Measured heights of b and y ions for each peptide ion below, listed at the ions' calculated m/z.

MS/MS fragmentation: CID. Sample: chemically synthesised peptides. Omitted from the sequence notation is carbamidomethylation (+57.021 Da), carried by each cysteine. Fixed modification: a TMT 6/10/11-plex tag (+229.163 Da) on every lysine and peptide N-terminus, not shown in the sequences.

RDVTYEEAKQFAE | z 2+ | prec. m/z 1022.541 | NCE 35
386.271 [9.0%] (b1+)
501.298 [14.0%] (b2+)
600.367 [4.0%] (b3+)
701.414 [4.0%] (b4+)
722.862 [1.0%] (y10++)
775.933 [35.0%] (b9++)
839.962 [90.0%] (b10++)
851.482 [16.0%] (y5+)
864.478 [11.0%] (b5+)
913.496 [100.0%] (b11++)
922.520 [46.0%] (y6+)
949.015 [100.0%] (b12++)
993.520 [34.0%] (b6+)
1051.562 [24.0%] (y7+)
1122.563 [36.0%] (b7+)
1180.605 [9.0%] (y8+)
1193.600 [9.0%] (b8+)
1343.668 [9.0%] (y9+)
1444.716 [8.0%] (y10+)
1543.784 [19.0%] (y11+)
1550.858 [4.0%] (b9+)
1658.811 [12.0%] (y12+)

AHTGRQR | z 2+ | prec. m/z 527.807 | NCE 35
175.119 [27.7%] (y1+)
301.207 [40.0%] (b1+)
303.178 [18.5%] (y2+)
376.722 [47.7%] (b5++)
377.707 [29.2%] (y6++)
438.266 [49.2%] (b2+)
440.751 [100.0%] (b6++)
459.279 [7.7%] (y3+)
516.300 [16.9%] (y4+)
539.314 [15.4%] (b3+)
596.335 [7.7%] (b4+)
617.348 [18.5%] (y5+)
752.436 [29.2%] (b5+)
754.407 [33.8%] (y6+)
880.495 [56.9%] (b6+)

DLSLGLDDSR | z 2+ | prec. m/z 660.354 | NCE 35
262.151 [66.0%] (y2+)
331.659 [1.0%] (y6++)
345.197 [15.0%] (b1+)
377.178 [19.0%] (y3+)
388.201 [1.0%] (y7++)
458.281 [10.0%] (b2+)
488.259 [3.0%] (y9++)
492.205 [5.0%] (y4+)
545.313 [19.0%] (b3+)
605.289 [6.0%] (y5+)
715.419 [13.0%] (b5+)
775.394 [8.0%] (y7+)
828.503 [22.0%] (b6+)
862.427 [10.0%] (y8+)
943.530 [34.0%] (b7+)
975.511 [12.0%] (y9+)
1058.557 [100.0%] (b8+)
1145.589 [4.0%] (b9+)

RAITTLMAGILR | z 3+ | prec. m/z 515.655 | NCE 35
175.119 [16.0%] (y1+)
193.639 [4.0%] (b1++)
229.158 [5.0%] (b2++)
285.700 [2.0%] (b3++)
288.203 [4.0%] (y2+)
330.697 [4.0%] (y6++)
336.224 [6.0%] (b4++)
386.271 [21.0%] (b1+)
387.239 [8.0%] (y7++)
401.287 [5.0%] (y3+)
437.763 [2.0%] (y8++)
443.290 [52.0%] (b6++)
457.308 [4.0%] (b2+)
458.309 [53.0%] (y4+)
488.286 [10.0%] (y9++)
508.810 [20.0%] (b7++)
529.346 [69.0%] (y5+)
544.328 [30.0%] (b8++)
570.393 [3.0%] (b3+)
572.839 [100.0%] (b9++)
629.381 [50.0%] (b10++)
660.386 [61.0%] (y6+)
671.440 [3.0%] (b4+)
685.923 [23.0%] (b11++)
772.488 [9.0%] (b5+)
773.470 [18.0%] (y7+)
874.518 [9.0%] (y8+)
885.572 [12.0%] (b6+)
975.566 [3.0%] (y9+)
1016.612 [3.0%] (b7+)
1088.650 [2.0%] (y10+)
1144.671 [6.0%] (b9+)
1257.755 [1.0%] (b10+)

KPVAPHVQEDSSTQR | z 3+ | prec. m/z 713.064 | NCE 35
294.218 [6.0%] (b1++)
303.178 [2.0%] (y2+)
342.744 [4.0%] (b2++)
347.162 [1.0%] (y6++)
392.278 [25.0%] (b3++)
404.225 [3.0%] (y3+)
427.797 [45.0%] (b4++)
475.712 [1.0%] (y8++)
476.323 [13.0%] (b5++)
491.257 [3.0%] (y4+)
525.247 [2.0%] (y9++)
544.853 [78.0%] (b6++)
578.289 [68.0%] (y5+)
587.428 [30.0%] (b1+)
594.387 [61.0%] (b7++)
642.302 [48.0%] (y11++)
658.416 [32.0%] (b8++)
677.821 [18.0%] (y12++)
684.481 [5.0%] (b2+)
693.316 [39.0%] (y6+)
722.937 [8.0%] (b9++)
727.355 [2.0%] (y13++)
775.882 [19.0%] (y14++)
780.451 [100.0%] (b10++)
783.549 [12.0%] (b3+)
822.359 [21.0%] (y7+)
823.967 [5.0%] (b11++)
854.586 [51.0%] (b4+)
867.483 [10.0%] (b12++)
918.007 [2.0%] (b13++)
950.417 [47.0%] (y8+)
951.639 [25.0%] (b5+)
982.036 [18.0%] (b14++)
1049.486 [44.0%] (y9+)
1088.698 [4.0%] (b6+)
1186.545 [6.0%] (y10+)
1187.766 [6.0%] (b7+)
1283.597 [16.0%] (y11+)
1354.635 [2.0%] (y12+)
1550.756 [4.0%] (y14+)